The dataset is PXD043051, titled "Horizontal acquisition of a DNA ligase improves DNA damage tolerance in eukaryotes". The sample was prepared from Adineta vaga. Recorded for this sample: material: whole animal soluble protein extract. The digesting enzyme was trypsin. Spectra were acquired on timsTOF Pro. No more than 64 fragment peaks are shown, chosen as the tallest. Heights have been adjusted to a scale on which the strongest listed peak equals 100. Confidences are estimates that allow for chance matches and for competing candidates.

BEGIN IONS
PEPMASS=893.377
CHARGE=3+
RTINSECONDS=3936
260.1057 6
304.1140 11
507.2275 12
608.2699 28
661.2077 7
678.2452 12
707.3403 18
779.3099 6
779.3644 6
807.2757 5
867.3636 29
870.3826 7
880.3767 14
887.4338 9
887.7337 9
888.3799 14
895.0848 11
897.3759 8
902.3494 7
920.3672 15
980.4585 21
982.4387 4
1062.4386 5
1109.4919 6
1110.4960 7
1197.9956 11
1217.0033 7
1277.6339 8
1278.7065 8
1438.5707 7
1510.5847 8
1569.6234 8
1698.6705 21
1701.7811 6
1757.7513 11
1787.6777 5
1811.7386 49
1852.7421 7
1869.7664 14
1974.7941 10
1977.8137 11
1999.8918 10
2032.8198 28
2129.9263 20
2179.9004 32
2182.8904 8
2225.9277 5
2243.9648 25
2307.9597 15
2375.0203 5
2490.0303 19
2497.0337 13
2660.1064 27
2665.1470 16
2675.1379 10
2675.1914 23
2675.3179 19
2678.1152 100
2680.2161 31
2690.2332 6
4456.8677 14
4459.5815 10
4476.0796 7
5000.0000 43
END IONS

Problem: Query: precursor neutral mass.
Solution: 2677.109 Da = 3 × (m/z − 1.00728).

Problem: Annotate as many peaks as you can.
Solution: y4 507.2275; y5 +T 608.2699; y6 +V 707.3403; y7 +C(+57.02) 867.3636; y8 +L 980.4585; y9 +E 1109.4919; y17 2129.9263; y18 +N 2243.9648; y19 +M 2375.0203; y20 +D 2490.0303; b3 +TSD 304.1140; b6 +MNE 678.2452; b7 +E 807.2757; b8 +I 920.3672; b12 1438.5707; b13 +M 1569.6234; b14 +E 1698.6705; b15 +L 1811.7386; b6-NH3 661.2077; b8-H2O 902.3494; b15-H2O++ 897.3759; b19-NH3 2225.9277; parent 2678.1152; y9 isotope 1110.4960

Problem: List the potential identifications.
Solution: {"TSDMNEEIKTEC(+57.02)MELC(+57.02)VTAC(+57.02)EK": "99%"}

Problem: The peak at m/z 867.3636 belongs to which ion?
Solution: Ion y7 is the peak at m/z 867.3636: the last 7 residues (CVTACEK), charge 1+.